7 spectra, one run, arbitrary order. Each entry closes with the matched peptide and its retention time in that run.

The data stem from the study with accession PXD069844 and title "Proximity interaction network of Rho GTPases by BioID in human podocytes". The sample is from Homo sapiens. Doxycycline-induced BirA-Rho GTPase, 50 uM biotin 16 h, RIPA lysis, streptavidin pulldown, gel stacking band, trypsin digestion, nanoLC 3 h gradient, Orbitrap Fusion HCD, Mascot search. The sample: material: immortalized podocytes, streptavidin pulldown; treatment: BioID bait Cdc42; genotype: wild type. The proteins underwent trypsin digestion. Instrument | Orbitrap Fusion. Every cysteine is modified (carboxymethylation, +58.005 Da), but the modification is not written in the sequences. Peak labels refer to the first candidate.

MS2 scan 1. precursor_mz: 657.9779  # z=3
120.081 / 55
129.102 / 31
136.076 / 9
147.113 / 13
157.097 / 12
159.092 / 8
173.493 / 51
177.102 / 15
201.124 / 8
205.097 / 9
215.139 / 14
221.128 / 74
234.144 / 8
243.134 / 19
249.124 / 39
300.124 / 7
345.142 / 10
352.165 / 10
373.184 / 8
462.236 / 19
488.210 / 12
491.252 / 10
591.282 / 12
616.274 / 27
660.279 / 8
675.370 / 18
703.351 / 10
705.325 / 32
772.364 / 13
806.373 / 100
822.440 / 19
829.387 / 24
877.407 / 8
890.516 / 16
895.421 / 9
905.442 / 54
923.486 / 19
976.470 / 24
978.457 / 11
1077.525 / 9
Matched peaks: y1 = 147.113 | y3 = 462.236 | y4 = 591.282 | y5 = 705.325 | y6 = 806.373 | y7 = 905.442 | y8 = 976.470 | y9 = 1077.525 | b2 = 249.124 | b4 = 491.252 | b8 = 895.421 | y1-H2O = 129.102 | b8-H2O = 877.407 | b9-H2O = 978.457 | a2 = 221.128 | internal VT = 201.124 | internal LE-CO = 215.139 | internal LE = 243.134 | internal TNE = 345.142 | Imm-F = 120.081 | Imm-W = 159.092
Call: TFLETSTDTAVTNEWEK 0.99
Eluted at 103.3 min

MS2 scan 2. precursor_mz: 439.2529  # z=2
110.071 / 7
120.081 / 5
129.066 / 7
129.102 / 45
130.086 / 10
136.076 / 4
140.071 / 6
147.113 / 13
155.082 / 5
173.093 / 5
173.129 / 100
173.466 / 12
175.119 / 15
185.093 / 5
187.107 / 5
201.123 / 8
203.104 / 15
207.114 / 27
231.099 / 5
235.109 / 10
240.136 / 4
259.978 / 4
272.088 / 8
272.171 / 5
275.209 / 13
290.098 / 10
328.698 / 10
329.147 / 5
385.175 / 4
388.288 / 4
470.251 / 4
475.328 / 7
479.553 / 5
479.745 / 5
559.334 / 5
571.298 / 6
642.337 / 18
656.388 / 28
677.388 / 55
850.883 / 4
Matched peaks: y1 = 147.113 | y2 = 275.209 | y3 = 388.288 | y4 = 475.328 | y6 = 677.388 | b2 = 201.123 | y1-H2O = 129.102 | y1-NH3 = 130.086 | b4-H2O = 385.175 | a2 = 173.129 | internal VS = 187.107 | internal SDS-H2O = 272.088 | internal SDS = 290.098
Call: TVSDSIKK 0.99
Eluted at 21.4 min

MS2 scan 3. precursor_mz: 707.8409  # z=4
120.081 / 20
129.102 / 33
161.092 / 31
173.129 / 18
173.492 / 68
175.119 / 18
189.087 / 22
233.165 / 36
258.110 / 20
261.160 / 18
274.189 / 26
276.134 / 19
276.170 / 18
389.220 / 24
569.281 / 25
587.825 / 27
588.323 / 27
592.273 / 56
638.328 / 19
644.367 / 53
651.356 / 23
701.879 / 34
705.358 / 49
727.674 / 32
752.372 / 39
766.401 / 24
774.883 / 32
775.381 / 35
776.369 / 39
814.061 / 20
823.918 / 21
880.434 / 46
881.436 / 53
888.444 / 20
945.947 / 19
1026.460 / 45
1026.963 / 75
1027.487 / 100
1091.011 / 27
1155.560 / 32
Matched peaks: y1 = 175.119 | y2 = 274.189 | y10(2+) = 587.825 | y11(2+) = 644.367 | y12(2+) = 701.879 | y13(2+) = 766.401 | y14(2+) = 823.918 | y15(2+) = 888.444 | y16(2+) = 945.947 | y17(2+) = 1026.460 | y19(3+) = 776.369 | y20(3+) = 814.061 | b2 = 189.087 | b3-H2O = 258.110 | a2 = 161.092 | Imm-F = 120.081 | y10(2+)+i = 588.323 | y17(2+)+i = 1026.963
Call: TSSIIFKCDEDEDIGRPQVFSEVR 0.99
Eluted at 101.5 min

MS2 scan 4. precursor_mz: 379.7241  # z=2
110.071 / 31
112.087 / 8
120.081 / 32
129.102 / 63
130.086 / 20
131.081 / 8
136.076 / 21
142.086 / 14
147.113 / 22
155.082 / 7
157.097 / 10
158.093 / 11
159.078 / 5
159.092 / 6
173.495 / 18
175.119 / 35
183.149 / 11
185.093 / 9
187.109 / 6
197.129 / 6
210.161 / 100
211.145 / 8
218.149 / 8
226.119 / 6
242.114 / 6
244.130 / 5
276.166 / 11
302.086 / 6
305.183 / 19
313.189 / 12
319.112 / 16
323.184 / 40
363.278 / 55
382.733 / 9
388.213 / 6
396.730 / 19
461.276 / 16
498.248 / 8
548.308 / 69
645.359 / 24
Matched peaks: y1 = 147.113 | y2 = 218.149 | y3 = 305.183 | y5 = 461.276 | y6 = 548.308 | y7 = 645.359 | y7(2+) = 323.184 | b2 = 211.145 | y1-H2O = 129.102 | y1-NH3 = 130.086 | a2 = 183.149 | internal SGV-H2O = 226.119 | internal PSG = 242.114 | internal SGV = 244.130
Call: LPSGVSAK 0.99
Eluted at 35.9 min

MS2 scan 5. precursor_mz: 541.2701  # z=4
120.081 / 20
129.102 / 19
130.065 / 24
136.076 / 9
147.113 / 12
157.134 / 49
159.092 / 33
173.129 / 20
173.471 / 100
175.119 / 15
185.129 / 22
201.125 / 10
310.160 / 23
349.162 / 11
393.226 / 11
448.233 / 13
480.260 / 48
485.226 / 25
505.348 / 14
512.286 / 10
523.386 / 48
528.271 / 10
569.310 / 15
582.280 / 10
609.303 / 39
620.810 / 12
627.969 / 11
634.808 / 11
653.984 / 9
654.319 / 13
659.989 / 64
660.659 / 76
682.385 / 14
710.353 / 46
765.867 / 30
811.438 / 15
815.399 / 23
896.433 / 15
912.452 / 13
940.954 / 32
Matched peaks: y1 = 175.119 | y3 = 393.226 | y4 = 480.260 | y5 = 609.303 | y6 = 710.353 | y7 = 896.433 | y12(2+) = 765.867 | y13(2+) = 815.399 | y16(2+) = 940.954 | y17(3+) = 659.989 | b2 = 185.129 | a2 = 157.134 | internal PGGH = 349.162 | internal PGGHV = 448.233 | Imm-F = 120.081 | Imm-W = 159.092
Call: LAPGGHVGRFCIWTESAFR 0.99
Eluted at 105.2 min

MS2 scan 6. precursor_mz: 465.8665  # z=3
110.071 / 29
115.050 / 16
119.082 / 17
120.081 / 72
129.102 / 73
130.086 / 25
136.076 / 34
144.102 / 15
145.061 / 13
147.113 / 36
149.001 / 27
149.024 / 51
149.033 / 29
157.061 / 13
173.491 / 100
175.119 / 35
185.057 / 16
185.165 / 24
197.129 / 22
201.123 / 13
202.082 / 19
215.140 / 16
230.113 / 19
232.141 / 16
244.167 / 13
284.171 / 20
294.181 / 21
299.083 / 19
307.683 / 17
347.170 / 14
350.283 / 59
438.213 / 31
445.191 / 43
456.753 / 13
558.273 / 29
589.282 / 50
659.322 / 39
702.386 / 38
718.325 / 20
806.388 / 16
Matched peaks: y1 = 147.113 | y2 = 284.171 | y3 = 445.191 | y4 = 558.273 | y5 = 659.322 | y6 = 806.388 | b2 = 202.082 | y1-H2O = 129.102 | y1-NH3 = 130.086 | y7-H2O(2+) = 438.213 | b2-NH3 = 185.057 | Imm-H = 110.071 | Imm-F = 120.081
Call: SNEDGSFTICHK 0.99
Eluted at 54.6 min

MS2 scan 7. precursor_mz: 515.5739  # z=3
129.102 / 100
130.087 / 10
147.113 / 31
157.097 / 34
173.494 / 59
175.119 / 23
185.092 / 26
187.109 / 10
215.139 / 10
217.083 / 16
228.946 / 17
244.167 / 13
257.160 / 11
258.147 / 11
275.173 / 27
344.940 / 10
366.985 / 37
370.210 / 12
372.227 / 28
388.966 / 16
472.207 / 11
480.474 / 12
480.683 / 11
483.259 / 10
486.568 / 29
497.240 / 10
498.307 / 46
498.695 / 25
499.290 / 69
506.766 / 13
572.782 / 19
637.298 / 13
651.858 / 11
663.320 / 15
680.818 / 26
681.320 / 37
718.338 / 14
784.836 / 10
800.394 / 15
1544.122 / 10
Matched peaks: y1 = 147.113 | y2 = 275.173 | y3 = 372.227 | y10(2+) = 572.782 | y11(2+) = 637.298 | y12(2+) = 680.818 | y13(3+) = 486.568 | b2 = 185.092 | b5 = 472.207 | y1-H2O = 129.102 | y1-NH3 = 130.087 | y2-H2O = 257.160 | y2-NH3 = 258.147 | y4-H2O = 483.259 | a2 = 157.097 | y12(2+)+i = 681.320
Call: SPSEAADEEKEPQK 0.99
Eluted at 27.1 min